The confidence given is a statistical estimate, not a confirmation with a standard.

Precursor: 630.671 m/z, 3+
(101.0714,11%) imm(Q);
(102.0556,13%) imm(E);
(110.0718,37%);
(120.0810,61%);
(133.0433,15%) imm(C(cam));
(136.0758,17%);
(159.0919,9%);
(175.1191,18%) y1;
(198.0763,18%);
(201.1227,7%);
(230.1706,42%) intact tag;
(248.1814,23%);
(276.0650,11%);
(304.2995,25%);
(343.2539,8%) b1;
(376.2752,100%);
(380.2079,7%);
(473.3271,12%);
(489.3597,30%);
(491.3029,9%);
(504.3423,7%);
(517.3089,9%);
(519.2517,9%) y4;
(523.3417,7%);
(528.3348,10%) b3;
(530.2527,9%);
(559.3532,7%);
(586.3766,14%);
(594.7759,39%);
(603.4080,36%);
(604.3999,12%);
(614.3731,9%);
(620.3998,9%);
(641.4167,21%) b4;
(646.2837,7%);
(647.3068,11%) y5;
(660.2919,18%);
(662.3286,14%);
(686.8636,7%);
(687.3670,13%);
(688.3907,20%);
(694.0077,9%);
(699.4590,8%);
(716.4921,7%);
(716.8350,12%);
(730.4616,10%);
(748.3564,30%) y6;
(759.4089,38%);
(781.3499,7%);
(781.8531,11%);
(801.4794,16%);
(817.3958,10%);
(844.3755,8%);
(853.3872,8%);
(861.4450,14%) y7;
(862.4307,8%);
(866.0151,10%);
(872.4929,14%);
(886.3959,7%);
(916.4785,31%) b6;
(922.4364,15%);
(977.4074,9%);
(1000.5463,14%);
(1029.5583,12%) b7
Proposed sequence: (tmt)-LQGLC(cam)DLLTQTENR (confident, 99%)
Modifications: a TMT 6/10/11-plex tag on the N-terminus and carbamidomethylation on C5
Matched intensity: 23%
Cleavages seen: 9 of 13
Source protein: Dystonin (Dst, A0A8I5ZQD4)
Location: 3737-3750
Stretches of unproven order: Q2-G3, C5-D6, T11-N13

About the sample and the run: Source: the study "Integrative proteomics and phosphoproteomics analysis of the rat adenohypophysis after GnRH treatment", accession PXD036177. Biological source: Rattus norvegicus. Sample details: material: adenohypophysis; multiplexed conditions: negative control and GnRH (gonadorelin) treated. Protease: trypsin. The measurements used Q Exactive HF as the mass spectrometer and HCD for fragmentation.